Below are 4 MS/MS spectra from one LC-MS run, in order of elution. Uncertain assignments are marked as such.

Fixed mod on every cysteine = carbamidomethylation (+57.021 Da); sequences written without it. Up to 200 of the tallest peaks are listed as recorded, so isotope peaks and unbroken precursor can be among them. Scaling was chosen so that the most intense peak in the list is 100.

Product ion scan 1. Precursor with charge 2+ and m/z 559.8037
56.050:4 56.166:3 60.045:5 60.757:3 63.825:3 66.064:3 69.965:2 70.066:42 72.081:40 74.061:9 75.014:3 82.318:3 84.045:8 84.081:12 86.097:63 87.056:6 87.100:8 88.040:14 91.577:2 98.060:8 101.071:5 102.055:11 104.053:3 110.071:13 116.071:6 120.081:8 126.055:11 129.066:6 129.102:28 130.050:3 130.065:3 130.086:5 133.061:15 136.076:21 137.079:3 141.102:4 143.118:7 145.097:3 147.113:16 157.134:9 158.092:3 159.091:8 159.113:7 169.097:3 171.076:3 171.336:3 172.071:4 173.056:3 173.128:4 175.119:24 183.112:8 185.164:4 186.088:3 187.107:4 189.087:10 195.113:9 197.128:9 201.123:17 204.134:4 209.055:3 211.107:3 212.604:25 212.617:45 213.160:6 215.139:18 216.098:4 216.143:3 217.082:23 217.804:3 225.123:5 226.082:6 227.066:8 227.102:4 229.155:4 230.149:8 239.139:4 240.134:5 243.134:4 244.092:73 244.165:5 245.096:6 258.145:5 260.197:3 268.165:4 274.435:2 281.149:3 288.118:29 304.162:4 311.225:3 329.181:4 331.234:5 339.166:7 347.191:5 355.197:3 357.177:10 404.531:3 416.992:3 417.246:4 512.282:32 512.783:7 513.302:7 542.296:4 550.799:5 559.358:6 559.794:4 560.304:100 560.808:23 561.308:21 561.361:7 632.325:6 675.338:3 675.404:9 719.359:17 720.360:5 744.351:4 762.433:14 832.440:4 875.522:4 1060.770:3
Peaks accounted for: immonium S at 60.05 | immonium V at 72.08 | immonium T at 74.06 | immonium Q-NH3 at 84.05 | immonium K-NH3 at 84.08 | immonium L/I at 86.10 | immonium L/I iso1 at 87.10 | a1 at 88.04 | immonium Q at 101.07 | y1-H2O at 129.10 | y1-NH3 at 130.09 | y1 at 147.11 | a2 at 216.10 | b2-H2O at 226.08 | b2-NH3 at 227.07 | internal-LSG-H2O at 240.13 | b2 at 244.09 | b2 iso1 at 245.10 | internal-LSG at 258.15 | y2 at 260.20 | a3 at 329.18 | y3 at 331.23 | b3-H2O at 339.17 | b3 at 357.18 | precursor-H2O²⁺ at 550.80 | y7 at 675.40 | y8 at 762.43 | y9 at 875.52
Rank 1: DQLSGTSVAIK, probability 80%

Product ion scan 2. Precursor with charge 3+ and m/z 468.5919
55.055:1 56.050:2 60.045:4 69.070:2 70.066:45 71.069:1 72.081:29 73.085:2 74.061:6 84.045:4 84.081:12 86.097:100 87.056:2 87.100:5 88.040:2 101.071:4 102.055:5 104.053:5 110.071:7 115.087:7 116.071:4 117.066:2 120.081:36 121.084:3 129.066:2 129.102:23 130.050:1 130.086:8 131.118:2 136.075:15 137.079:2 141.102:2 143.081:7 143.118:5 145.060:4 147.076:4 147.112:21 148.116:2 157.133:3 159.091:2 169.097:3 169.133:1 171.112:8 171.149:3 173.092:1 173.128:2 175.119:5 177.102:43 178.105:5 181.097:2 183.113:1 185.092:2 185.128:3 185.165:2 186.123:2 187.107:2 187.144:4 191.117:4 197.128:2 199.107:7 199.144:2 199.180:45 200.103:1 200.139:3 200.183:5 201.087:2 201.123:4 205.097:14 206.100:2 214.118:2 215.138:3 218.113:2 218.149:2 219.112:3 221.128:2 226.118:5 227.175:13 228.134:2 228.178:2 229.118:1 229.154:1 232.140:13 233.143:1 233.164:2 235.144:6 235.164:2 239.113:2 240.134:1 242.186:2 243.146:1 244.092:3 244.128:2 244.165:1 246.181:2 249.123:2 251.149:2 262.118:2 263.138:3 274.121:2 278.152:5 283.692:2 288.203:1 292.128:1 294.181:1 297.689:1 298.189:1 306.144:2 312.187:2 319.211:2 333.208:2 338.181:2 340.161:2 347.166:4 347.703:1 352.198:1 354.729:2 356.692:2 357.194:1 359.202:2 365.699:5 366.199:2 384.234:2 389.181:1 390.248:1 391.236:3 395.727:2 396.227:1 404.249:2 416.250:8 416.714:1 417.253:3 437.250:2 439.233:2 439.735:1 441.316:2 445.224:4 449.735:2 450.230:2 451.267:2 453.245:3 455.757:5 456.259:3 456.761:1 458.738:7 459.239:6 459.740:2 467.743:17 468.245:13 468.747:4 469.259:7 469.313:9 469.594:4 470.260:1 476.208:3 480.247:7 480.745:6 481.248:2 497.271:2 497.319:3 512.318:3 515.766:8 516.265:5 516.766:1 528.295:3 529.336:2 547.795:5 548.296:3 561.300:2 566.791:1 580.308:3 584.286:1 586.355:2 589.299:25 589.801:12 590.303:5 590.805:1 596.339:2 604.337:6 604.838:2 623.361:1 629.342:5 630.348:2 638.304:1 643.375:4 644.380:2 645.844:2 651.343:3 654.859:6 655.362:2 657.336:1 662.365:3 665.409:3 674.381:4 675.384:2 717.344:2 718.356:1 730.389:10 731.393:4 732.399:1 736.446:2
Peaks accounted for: none made
Rank 1: unknown

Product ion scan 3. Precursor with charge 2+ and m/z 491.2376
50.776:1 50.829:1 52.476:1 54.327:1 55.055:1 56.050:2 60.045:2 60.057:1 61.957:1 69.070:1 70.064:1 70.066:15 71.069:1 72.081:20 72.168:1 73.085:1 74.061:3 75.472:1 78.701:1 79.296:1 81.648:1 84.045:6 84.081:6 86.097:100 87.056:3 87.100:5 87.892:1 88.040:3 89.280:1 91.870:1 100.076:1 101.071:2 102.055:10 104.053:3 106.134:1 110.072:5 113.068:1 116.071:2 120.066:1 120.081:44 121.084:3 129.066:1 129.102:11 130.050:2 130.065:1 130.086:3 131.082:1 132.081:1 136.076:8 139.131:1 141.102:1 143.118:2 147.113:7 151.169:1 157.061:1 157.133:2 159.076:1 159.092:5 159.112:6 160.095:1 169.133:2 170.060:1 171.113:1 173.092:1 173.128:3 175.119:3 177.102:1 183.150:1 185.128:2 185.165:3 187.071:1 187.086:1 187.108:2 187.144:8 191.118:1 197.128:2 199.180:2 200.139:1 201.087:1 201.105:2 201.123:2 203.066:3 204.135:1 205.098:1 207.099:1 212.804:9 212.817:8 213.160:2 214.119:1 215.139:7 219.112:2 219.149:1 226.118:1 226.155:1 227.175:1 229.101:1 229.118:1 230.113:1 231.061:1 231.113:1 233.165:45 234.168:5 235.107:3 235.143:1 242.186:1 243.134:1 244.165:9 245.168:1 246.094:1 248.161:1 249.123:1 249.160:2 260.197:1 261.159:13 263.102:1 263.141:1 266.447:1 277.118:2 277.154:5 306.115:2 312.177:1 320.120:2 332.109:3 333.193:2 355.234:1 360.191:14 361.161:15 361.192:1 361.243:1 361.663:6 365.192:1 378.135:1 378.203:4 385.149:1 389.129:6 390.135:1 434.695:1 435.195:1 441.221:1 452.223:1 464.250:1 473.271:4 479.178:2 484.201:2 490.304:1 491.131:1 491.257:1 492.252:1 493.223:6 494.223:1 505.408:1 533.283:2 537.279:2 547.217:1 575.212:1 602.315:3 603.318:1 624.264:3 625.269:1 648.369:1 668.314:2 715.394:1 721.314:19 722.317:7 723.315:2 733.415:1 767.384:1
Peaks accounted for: immonium P at 70.07 | immonium P iso1 at 71.07 | immonium K-NH3 at 84.08 | immonium L/I at 86.10 | immonium L/I iso1 at 87.10 | immonium M at 104.05 | immonium F at 120.08 | immonium F iso1 at 121.08 | y1-H2O at 129.10 | y1-NH3 at 130.09 | y1 at 147.11 | immonium W at 159.09 | immonium W iso1 at 160.10 | internal-PM-CO at 201.11 | internal-PM at 229.10 | a2 at 233.17 | a2 iso1 at 234.17 | b2 at 261.16 | y2 at 333.19 | y5²⁺ at 361.16 | y5²⁺ iso1 at 361.66 | internal-PMC at 389.13 | internal-PMC iso1 at 390.14 | y6²⁺ at 434.70 | y6²⁺ iso1 at 435.20 | y3 at 493.22 | y3 iso1 at 494.22 | internal-PMCW at 575.21 | y4 at 624.26 | y4 iso1 at 625.27 | y5 at 721.31 | y5 iso1 at 722.32 | y5 iso2 at 723.32
Rank 1: IFPMCWK, probability 95%

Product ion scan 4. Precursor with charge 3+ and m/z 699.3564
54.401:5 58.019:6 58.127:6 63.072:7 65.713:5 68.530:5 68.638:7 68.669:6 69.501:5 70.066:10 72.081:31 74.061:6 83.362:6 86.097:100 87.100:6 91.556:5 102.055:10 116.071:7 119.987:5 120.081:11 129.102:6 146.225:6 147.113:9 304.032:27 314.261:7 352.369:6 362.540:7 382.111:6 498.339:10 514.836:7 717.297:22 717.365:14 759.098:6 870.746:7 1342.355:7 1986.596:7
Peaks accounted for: none made
Rank 1: unidentified

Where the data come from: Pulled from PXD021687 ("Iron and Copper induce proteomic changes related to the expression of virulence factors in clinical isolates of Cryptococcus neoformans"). The biological source of the sample is Cryptococcus neoformans VNI. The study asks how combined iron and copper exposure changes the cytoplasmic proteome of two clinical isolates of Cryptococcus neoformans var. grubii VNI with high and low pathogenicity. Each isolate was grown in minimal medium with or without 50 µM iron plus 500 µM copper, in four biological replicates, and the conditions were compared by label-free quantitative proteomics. Experimental condition: strain: clinical isolate 2807 (VNI); material: cytoplasmic protein extract of yeast cells; medium: minimal medium. Digestion: trypsin. What were the spectra measured on? Q Exactive HF.